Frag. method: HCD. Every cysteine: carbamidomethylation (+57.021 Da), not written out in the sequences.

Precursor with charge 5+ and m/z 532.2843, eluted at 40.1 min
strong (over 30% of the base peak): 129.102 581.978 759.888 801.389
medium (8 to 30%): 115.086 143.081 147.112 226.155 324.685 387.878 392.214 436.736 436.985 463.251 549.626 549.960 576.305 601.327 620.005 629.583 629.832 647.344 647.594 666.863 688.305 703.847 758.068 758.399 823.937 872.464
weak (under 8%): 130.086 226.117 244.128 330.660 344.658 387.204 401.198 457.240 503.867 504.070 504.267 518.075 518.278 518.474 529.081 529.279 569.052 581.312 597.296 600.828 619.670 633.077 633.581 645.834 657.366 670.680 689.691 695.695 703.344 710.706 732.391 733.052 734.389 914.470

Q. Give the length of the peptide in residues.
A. Number of residues: 25.

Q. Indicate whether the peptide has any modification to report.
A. No, none to report.

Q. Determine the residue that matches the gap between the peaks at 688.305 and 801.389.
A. Peak-to-peak difference 113.084; matches leucine or isoleucine (L/I), residue mass 113.084.

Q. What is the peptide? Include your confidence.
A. AADKAACLLPKLDELRDEGKASSAK (very high)

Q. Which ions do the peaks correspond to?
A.
147.112,y1
392.214,y4
463.251,y5
324.685,y7++
581.312,y11++
387.878,y11+++
645.834,y12++
703.344,y13++
759.888,y14++
823.937,y15++
549.626,y15+++
872.464,y16++
581.978,y16+++
619.670,y17+++
657.366,y18+++
710.706,y19+++
734.389,y20+++
758.068,y21+++
503.867,y23^5
518.075,y24^5
143.081,b2
457.240,b5
688.305,b7
344.658,b7++
801.389,b8
401.198,b8++
914.470,b9
670.680,b18+++
689.691,b19+++
732.391,b20+++
129.102,y1-H2O
130.086,y1-NH3
115.086,a2
226.155,int. PK
244.128,int. DK
387.204,int. CLL
504.070,y23^5 isotope
504.267,y23^5 2nd isotope
518.278,y24^5 isotope
518.474,y24^5 2nd isotope
549.960,y15+++ isotope
620.005,y17+++ isotope
703.847,y13++ isotope
758.399,y21+++ isotope